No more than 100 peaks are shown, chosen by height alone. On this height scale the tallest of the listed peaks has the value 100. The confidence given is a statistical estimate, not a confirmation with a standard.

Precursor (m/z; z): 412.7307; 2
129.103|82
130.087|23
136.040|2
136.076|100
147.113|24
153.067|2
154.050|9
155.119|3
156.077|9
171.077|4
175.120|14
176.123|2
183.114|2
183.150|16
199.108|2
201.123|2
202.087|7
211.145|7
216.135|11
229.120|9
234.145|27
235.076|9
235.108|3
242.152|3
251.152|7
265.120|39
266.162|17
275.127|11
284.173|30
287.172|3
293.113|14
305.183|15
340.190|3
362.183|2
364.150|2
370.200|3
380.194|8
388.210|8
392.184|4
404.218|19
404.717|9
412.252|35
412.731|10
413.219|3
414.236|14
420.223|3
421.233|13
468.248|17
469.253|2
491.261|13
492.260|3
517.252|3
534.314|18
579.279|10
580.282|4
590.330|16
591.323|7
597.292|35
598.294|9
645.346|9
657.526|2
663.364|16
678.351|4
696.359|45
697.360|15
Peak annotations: 129.103 (y1-H2O) | 130.087 (y1-NH3) | 136.076 (imm(Y)) | 147.113 (y1) | 201.123 (internal-VE-CO) | 211.145 (b2-NH3) | 216.135 (y2-H2O) | 229.120 (internal-VE) | 234.145 (y2) | 235.108 (internal-YA) | 265.120 (internal-EY-CO) | 287.172 (y3-H2O) | 293.113 (internal-EY) | 305.183 (y3) | 340.190 (b3-NH3) | 364.150 (internal-EYA) | 392.184 (internal-VEY) | 404.218 (prec-NH3^2+) | 404.717 (prec-NH3^2+ M+1) | 412.731 (prec^2+) | 468.248 (y4) | 469.253 (y4 M+1) | 579.279 (y5-H2O) | 580.282 (y5-H2O M+1) | 591.323 (b5) | 597.292 (y5) | 598.294 (y5 M+1) | 678.351 (b6) | 696.359 (y6) | 697.360 (y6 M+1)
Candidate sequences:
- KVEYASK 0.99
Modified residues: none; Molecular formula: C37H61N9O12; Monoisotopic mass: 823.4440 Da; Precursor error: +3.5 ppm; Explained intensity: 63%; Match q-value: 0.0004; Order taken from the database: none

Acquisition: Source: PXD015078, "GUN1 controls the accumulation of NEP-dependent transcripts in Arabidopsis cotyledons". The specimen is from Arabidopsis thaliana. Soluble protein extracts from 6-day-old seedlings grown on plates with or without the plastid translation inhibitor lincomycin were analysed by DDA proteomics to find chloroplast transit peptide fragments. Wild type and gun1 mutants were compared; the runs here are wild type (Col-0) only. enzyme=trypsin. Data were collected on Q Exactive.